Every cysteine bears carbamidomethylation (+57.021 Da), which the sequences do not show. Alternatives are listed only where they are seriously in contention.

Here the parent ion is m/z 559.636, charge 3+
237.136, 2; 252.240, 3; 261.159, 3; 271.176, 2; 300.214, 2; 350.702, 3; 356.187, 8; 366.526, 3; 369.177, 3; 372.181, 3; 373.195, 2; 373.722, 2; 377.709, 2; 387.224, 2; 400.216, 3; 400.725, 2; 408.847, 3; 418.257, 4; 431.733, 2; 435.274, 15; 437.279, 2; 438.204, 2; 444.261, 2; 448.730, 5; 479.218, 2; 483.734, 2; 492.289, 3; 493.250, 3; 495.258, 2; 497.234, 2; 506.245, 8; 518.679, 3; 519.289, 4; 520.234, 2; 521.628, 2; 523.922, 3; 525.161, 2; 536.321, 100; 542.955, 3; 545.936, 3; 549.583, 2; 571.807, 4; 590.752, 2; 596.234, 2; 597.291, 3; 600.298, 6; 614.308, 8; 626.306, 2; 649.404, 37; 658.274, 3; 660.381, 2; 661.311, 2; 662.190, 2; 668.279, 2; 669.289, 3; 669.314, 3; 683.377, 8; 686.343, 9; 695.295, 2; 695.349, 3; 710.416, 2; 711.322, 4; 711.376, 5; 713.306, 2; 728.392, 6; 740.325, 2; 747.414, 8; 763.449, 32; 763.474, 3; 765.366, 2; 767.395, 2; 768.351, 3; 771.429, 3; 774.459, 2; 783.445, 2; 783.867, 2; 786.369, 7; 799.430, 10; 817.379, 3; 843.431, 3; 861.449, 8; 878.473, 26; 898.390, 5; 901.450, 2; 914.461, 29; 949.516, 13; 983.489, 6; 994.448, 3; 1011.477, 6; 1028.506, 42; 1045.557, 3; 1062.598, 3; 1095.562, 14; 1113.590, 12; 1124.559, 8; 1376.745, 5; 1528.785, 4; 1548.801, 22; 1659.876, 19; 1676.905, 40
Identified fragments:
FI internal	261.159
y_2-17	271.176
b_7-17(2+)	356.187
b_8(2+)	400.216
y_3	435.274
b_9-18(2+)	448.730
b_10-17(2+)	506.245
y_4-17	519.289
y_4	536.321
b_6-18	597.291
y_5	649.404
b_13-18(2+)	686.343
b_13(2+)	695.349
b_7-17	711.376
b_7	728.392
y_6	763.449
b_8	799.430
y_7-17	861.449
y_7	878.473
b_9	914.461
y_8	949.516
b_10-17	1011.477
b_10	1028.506
y_9-17	1045.557
y_9	1062.598
b_11-17	1124.559
y_12	1376.745
y_14	1548.801
precursor	1676.905
Possible identities:
  KDGKGELADNITFIR, 99%
Chemical formula: C73H121N21O24
Calculated monoisotopic mass: 1675.8893 Da
Share of listed intensity explained: 65%
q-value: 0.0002
Observed mass: 1675.886 Da
Order taken from the database: D2-G3, K4-E6, I14-R15

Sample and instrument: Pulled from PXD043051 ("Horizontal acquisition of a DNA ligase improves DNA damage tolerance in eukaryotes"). The material is from Adineta vaga. The sample: material: whole animal soluble protein extract. Proteolysis was carried out with trypsin. What were the spectra measured on? timsTOF Pro.